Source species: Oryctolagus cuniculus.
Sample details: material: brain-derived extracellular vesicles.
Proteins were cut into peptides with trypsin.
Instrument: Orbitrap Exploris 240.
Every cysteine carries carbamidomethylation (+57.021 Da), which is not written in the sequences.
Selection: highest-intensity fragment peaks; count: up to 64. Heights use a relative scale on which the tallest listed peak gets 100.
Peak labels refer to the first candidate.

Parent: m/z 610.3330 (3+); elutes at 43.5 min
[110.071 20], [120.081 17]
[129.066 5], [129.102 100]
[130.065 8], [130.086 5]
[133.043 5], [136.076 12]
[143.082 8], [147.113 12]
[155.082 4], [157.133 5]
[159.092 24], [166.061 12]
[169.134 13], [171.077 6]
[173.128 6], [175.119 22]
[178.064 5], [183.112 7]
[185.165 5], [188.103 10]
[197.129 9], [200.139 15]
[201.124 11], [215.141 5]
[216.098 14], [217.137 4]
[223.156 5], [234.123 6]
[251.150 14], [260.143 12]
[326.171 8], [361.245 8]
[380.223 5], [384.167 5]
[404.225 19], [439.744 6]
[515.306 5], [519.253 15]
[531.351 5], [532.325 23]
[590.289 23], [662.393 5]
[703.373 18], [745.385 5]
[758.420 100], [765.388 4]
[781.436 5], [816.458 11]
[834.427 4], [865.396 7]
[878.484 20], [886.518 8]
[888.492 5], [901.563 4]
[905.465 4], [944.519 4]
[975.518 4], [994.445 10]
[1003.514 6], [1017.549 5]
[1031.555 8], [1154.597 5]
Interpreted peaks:
| m/z | ion |
|---|---|
| 175.12 | y1 |
| 781.44 | y7 |
| 878.48 | y8 |
| 439.74 | y8^2 |
| 1154.60 | y10 |
| 251.15 | b2 |
| 223.16 | a2 |
| 110.07 | immonium H |
| 120.08 | immonium F |
Candidates, best first:
1. IHPVEVFEPGAEHIVR - highly likely, 90%
Mods: none
Molecular formula: C84H129N23O23
Calculated monoisotopic mass: 1827.9632 Da
Share of listed intensity explained: 15%
Cleavages seen: 5 of 15
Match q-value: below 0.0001
Protein's organism: Oryctolagus cuniculus
Observed mass: 1827.977 Da
Likely co-fragmented peptide: NTDEPMGITLK/2 at m/z 609.80, with y1 147.11, b2 216.10, y3 361.25, y5 531.35, y6 662.39, y9 1003.51